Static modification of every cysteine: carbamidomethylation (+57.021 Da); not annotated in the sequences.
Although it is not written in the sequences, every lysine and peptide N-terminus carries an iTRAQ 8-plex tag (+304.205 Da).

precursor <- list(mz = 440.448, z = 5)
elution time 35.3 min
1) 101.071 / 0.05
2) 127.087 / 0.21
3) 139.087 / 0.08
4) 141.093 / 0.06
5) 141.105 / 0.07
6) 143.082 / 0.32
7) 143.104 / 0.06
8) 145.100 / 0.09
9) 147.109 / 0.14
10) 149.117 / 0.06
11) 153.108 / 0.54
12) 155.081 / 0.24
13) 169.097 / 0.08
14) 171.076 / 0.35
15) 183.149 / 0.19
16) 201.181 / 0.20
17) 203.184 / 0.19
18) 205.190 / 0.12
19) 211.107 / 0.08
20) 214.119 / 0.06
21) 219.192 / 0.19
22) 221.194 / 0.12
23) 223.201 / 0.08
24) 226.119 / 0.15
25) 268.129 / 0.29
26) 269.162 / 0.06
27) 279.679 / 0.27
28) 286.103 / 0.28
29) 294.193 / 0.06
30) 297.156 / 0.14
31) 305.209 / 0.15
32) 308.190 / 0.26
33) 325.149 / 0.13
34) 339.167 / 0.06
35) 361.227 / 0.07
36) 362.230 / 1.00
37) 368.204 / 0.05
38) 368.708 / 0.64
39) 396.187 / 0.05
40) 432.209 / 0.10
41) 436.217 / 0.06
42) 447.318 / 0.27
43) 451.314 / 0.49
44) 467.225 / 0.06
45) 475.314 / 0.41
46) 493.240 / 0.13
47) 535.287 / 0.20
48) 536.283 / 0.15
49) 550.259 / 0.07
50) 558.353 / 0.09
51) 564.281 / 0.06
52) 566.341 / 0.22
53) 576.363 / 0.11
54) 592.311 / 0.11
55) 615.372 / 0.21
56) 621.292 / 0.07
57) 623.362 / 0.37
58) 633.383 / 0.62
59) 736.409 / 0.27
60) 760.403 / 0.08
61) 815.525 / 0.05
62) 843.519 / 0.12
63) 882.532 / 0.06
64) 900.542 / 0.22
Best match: GLTGPIGPPGPAGANGEK [90%]
PTMs: only the fixed ones | Molecular formula: C83[13C]14H160N26[15N]2O29 | Backbone bonds with an ion: 7 of 17 | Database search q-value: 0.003 | Precursor neutral mass: 2197.204 Da
Ion assignments:
- int GPA, 226.119
- int PAGA, 297.156
- whole tag, 305.209
- b1, 362.230
- y17 5+, 368.204
- a2, 447.318
- y1, 451.314
- b2, 475.314
- b3-H2O, 558.353
- b3, 576.363
- y10-H2O 2+, 592.311
- b4-H2O, 615.372
- b4, 633.383
- a6, 815.525
- b6, 843.519
- b7-H2O, 882.532
- b7, 900.542

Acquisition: Sample origin: Capra hircus. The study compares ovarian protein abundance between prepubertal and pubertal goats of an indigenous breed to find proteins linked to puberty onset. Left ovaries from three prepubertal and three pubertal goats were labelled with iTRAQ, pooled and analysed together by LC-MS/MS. Proteolytic enzyme: trypsin. What were the spectra measured on? Q Exactive HF.